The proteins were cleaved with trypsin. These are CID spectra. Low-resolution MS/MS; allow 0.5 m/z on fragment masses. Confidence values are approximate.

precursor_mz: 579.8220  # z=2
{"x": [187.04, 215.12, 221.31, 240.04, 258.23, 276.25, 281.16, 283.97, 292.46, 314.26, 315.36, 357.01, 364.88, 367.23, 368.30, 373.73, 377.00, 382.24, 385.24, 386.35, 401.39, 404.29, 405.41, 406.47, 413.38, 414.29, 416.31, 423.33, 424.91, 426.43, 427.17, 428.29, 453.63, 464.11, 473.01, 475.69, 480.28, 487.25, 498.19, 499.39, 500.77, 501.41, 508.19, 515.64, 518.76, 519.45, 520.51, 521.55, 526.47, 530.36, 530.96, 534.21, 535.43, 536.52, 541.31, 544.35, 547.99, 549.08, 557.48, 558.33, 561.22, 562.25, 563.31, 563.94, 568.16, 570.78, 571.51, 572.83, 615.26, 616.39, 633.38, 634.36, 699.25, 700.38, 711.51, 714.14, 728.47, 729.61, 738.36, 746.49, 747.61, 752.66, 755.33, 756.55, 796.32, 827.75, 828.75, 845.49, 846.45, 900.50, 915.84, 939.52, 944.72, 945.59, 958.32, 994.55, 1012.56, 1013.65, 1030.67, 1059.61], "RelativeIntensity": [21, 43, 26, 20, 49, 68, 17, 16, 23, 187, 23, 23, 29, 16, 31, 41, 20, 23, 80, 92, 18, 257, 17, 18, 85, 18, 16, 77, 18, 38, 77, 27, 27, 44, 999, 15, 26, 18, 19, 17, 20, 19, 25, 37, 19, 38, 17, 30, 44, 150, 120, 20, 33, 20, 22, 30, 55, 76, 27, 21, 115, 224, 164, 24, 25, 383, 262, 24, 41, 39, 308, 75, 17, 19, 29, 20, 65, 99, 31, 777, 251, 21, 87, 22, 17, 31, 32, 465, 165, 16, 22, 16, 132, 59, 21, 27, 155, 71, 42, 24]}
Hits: {"VDVVLNDKEK": "near certain"}
Theoretical neutral mass: 1157.6292 Da | Backbone bonds with an ion: 9 of 9 | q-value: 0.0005 | Protein: Molecular chaperone HtpG (SAMN02745229_01475, A0A1M5YH52) | Precursor neutral mass: 1157.629 Da
Peaks accounted for:
215.12,b2
258.23,y2-H2O
276.25,y2
314.26,b3
373.73,y6^2
385.24,a4
386.35,y3-H2O
404.29,y3
405.41,y3 M+1
413.38,b4
414.29,b4 M+1
423.33,y7^2
473.01,y8^2
519.45,y4
520.51,y4 M+1
526.47,b5
530.36,y9^2
570.78,prec-H2O^2
615.26,y5-H2O
633.38,y5
634.36,y5 M+1
728.47,y6-H2O
738.36,b7-NH3
746.49,y6
747.61,y6 M+1
755.33,b7
845.49,y7
846.45,y7 M+1
944.72,y8
945.59,y8 M+1
994.55,b9-H2O
1012.56,b9
1013.65,b9 M+1
1059.61,y9